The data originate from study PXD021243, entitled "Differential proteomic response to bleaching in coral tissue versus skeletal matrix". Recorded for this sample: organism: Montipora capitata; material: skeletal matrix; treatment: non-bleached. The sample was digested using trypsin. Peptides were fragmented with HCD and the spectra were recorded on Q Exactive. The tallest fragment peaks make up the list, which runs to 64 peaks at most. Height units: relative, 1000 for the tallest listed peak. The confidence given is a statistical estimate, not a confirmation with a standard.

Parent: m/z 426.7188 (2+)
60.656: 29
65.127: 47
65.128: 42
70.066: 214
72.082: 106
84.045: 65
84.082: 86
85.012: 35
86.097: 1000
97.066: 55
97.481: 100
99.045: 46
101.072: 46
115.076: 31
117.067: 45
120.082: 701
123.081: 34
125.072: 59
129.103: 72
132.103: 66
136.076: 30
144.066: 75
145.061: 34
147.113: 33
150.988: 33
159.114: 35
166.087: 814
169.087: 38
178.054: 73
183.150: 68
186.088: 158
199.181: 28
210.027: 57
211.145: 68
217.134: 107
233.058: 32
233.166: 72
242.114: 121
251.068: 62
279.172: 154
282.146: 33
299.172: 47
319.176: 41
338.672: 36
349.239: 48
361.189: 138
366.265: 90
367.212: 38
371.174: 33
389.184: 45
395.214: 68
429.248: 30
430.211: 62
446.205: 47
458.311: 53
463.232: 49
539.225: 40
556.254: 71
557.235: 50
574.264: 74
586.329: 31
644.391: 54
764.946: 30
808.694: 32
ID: SGPFGQLF
Confidence in the match: tentative, 50%
Other contenders: SGPFGQIF (tentative, 50%)
I/L variants: identical fragment masses.
Identified fragments (top candidate): 70.066 (imm(P)), 84.045 (imm(Q-NH3)), 86.097 (imm(L/I)), 101.072 (imm(Q)), 117.067 (a_2), 120.082 (imm(F)), 145.061 (b_2), 166.087 (y_1), 186.088 (internal GQ), 242.114 (b_3), 279.172 (y_2), 299.172 (internal GQL), 361.189 (a_4), 371.174 (b_4-H2O), 389.184 (b_4), 430.211 (internal PFGQ), 446.205 (b_5), 556.254 (b_6-H2O), 557.235 (b_6-NH3), 574.264 (b_6)